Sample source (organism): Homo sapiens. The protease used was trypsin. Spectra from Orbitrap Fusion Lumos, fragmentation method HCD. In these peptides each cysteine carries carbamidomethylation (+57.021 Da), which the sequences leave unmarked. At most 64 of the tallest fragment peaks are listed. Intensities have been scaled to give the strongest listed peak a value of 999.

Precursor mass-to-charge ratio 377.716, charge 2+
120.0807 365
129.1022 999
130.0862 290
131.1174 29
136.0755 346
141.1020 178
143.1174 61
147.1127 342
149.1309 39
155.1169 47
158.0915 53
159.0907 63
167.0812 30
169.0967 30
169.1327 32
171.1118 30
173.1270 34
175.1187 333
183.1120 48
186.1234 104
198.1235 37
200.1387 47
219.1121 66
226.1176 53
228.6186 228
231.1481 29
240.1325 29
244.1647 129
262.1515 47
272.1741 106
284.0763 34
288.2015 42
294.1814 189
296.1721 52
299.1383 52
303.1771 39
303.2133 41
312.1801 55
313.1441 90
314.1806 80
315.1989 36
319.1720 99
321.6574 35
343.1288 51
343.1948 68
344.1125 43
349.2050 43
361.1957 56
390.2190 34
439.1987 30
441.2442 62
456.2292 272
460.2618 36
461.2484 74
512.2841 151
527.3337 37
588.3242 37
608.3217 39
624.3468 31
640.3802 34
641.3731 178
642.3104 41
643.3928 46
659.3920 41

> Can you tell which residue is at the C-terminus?
Residue: lysine (K).

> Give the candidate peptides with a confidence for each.
GGKAFFK
How sure: 0.99

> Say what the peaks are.
Imm-F 120.0807
y1-H2O+ 129.1022
y1-NH3+ 130.0862
y1+ 147.1127
b3-NH3+ 226.1176
y2+ 294.1814
b4-H2O+ 296.1721
y5-NH3++ 312.1801
b4+ 314.1806
y6++ 349.2050
y3+ 441.2442
b5+ 461.2484
y4+ 512.2841
b6+ 608.3217
y5+ 640.3802

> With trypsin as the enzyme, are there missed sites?
Missed cleavage count: 1; located after K3.